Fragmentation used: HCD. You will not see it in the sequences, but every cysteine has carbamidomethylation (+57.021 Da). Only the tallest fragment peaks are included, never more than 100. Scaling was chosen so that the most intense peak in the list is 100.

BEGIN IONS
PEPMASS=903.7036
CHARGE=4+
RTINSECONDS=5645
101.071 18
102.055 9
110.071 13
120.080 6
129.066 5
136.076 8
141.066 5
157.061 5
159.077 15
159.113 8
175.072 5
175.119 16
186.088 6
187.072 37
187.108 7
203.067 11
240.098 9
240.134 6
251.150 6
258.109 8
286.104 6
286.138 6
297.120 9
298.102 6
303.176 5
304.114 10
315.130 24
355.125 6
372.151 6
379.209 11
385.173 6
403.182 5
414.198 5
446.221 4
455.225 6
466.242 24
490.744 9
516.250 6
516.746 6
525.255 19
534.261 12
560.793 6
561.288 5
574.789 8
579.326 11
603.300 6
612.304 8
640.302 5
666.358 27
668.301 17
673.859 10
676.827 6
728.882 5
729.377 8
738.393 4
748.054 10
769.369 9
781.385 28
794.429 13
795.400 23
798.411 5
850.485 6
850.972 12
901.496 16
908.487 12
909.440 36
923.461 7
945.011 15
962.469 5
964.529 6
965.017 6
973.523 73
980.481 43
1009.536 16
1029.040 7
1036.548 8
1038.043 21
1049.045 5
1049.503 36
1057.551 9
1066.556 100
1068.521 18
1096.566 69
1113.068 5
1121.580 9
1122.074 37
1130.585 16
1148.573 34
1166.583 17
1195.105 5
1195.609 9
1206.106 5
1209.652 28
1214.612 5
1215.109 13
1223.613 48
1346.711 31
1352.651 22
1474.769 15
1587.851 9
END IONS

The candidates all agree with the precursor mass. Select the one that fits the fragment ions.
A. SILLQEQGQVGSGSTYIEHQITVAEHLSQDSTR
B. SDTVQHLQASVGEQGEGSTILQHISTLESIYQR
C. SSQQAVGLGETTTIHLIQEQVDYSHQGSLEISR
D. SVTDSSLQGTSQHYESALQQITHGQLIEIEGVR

Candidate B: SDTVQHLQASVGEQGEGSTILQHISTLESIYQR. Tally of matched b and y ions: 2 for A, 39 for B, 2 for C and 3 for D.

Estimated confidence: 99%
Explained peaks: 101.071 [imm. Q]; 102.055 [imm. E]; 110.071 [imm. H]; 136.076 [imm. Y]; 141.066 [int(AS-H2O)]; 159.077 [int(AS)]; 159.113 [int(SV-CO)]; 175.072 [a2+]; 175.119 [y1+]; 186.088 [int(QG)]; 187.072 [int(GE)]; 187.108 [int(SV)]; 203.067 [b2+]; 240.098 [int(EQ-H2O)]; 251.150 [int(HL)]; 258.109 [int(EQ)]; 286.104 [b3-H2O+]; 286.138 [int(VGE)]; 297.120 [int(GEQ-H2O)]; 303.176 [y2+]; 304.114 [b3+]; 315.130 [int(GEQ)]; 372.151 [int(GEQG)]; 379.209 [int(QHL)]; 385.173 [b4-H2O+]; 403.182 [b4+]; 414.198 [int(VGEQ)]; 446.221 [b8-H2O++]; 455.225 [b8++]; 466.242 [y3+]; 490.744 [b9++]; 525.255 [b10-H2O++]; 534.261 [b10++]; 574.789 [b11-H2O++]; 579.326 [y4+]; 603.300 [b12-H2O++]; 612.304 [b12++]; 640.302 [a6+]; 666.358 [y5+]; 668.301 [b6+]; 673.859 [y11++]; 676.827 [b13++]; 728.882 [y12-H2O++]; 729.377 [y12-NH3++]; 769.369 [b15++]; 781.385 [b7+]; 794.429 [y13++]; 795.400 [y6+]; 850.972 [y14++]; 901.496 [y15++]; 908.487 [y7+]; 909.440 [b8+]; 945.011 [y16++]; 962.469 [b9-H2O+]; 965.017 [y17-NH3++]; 973.523 [y17++]; 980.481 [b9+]; 1009.536 [y8+]; 1029.040 [y18-H2O++]; 1038.043 [y18++]; 1049.503 [b10-H2O+]; 1057.551 [y19-H2O++]; 1066.556 [y19++]; 1096.566 [y9+]; 1121.580 [y20-H2O++]; 1122.074 [y20-NH3++]; 1130.585 [y20++]; 1148.573 [b11-H2O+]; 1166.583 [b11+]; 1195.105 [y21++]; 1195.609 [a12+]; 1209.652 [y10+]; 1214.612 [y22-H2O++]; 1215.109 [y22-NH3++]; 1223.613 [b12+]; 1346.711 [y11+]; 1352.651 [b13+]; 1474.769 [y12+]; 1587.851 [y13+]